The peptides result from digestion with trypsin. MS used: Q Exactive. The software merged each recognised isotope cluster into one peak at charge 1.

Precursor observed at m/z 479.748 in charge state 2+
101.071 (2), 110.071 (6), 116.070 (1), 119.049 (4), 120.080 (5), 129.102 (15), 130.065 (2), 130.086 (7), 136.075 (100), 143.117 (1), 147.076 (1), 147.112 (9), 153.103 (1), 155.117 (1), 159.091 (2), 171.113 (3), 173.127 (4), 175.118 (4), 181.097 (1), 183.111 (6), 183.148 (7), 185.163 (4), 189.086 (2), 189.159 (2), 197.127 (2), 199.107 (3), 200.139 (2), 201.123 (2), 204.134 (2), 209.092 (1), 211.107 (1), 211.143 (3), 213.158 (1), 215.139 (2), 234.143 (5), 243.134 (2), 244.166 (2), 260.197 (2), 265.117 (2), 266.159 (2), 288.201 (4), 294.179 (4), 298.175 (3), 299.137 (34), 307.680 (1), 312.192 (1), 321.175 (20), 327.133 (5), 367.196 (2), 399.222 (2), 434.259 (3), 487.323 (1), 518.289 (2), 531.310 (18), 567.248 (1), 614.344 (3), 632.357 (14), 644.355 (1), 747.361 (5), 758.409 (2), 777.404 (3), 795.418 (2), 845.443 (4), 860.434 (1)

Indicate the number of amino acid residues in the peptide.
Its length is 8 residues.

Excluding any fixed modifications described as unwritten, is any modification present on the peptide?
No, there is none to report.

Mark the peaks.
y1+ +K: 147.112
y2+ +S: 234.143
y3+ +S: 321.175
y4+ +I: 434.259
y5+ +P: 531.310
y5++: 266.159
y6+ +T: 632.357
y7+ +Y: 795.418
b2+ +YY: 327.133
y1-H2O+: 129.102
y1-NH3+: 130.086
y6-H2O+: 614.344
y6-H2O++: 307.680
y7-H2O+: 777.404
a2+: 299.137
int. TP-CO: 171.113
int. IS-CO: 173.127
int. TP-H2O: 181.097
int. IS-H2O: 183.111
int. PI-CO: 183.148
int. TP: 199.107
int. IS: 201.123
int. PI: 211.143
int. YT: 265.117
int. TPI-H2O: 294.179
int. PIS: 298.175
int. TPI: 312.192
int. TPIS: 399.222
immonium Y: 136.075

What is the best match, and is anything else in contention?
YYTPISSK
Estimated confidence: 0.99

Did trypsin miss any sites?
No.

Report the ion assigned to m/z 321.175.
What appears at m/z 321.175 is y3+, namely the last 3 residues (SSK), charge 1+.

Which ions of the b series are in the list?
b2.